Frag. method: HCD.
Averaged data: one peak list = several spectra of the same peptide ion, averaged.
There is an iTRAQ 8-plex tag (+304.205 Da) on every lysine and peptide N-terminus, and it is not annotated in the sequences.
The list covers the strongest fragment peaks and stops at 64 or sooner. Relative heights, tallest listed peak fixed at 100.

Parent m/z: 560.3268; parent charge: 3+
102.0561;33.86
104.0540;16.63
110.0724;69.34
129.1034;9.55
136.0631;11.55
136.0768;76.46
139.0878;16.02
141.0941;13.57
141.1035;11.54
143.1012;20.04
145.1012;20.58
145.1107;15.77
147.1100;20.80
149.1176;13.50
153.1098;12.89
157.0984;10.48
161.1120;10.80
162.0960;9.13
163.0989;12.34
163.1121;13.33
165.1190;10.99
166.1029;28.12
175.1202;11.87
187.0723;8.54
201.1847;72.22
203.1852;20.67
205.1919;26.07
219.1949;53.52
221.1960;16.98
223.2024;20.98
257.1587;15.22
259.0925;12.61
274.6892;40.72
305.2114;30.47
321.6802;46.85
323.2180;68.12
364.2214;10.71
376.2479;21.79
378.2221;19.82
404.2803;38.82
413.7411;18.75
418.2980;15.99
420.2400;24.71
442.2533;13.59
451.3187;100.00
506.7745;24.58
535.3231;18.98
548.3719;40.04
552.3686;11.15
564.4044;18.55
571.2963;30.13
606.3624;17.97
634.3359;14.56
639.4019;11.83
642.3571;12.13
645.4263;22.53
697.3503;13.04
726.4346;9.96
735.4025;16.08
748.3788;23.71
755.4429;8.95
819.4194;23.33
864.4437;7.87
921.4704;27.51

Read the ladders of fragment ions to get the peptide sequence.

A neutral mass of 1677.959 Da follows from the precursor at m/z 560.3268 with charge 3+.

Starting from water plus a proton (19.018), the y series reads from the C-terminus:
y1 451.3187: +432.3009 = K(+304.21)
y2 548.3719: +97.0532 = P
y3 645.4263: +97.0544 = P
Delta (MH+ - last y): 1033.54 = residues not identified by this step

b ladder from the N-terminus, baseline proton = 1.007:
b1 404.2803: +403.2730 = V with the terminal +304.21
b2 535.3231: +131.0428 = M
b3 606.3624: +71.0393 = A
b4 735.4025: +129.0401 = E
b5 864.4437: +129.0412 = E
b6 921.4704: +57.0267 = G

Across the two ladders, b 921.4704 to the complement of y 645.4263: 113.08 = L/I

VMAEEGLPPK matches; calculated mass 1677.959 Da. The mass differences alone cannot distinguish L from I.

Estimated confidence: almost certain, 99%
Fragment matches:
451.3187  y1
323.2180  y3(2+)
274.6892  y2(2+)
548.3719  y2
404.2803  b1
102.0561  imm. E
305.2114  whole tag
921.4704  b6
645.4263  y3
535.3231  b2
606.3624  b3
104.0540  imm. M
735.4025  b4
864.4437  b5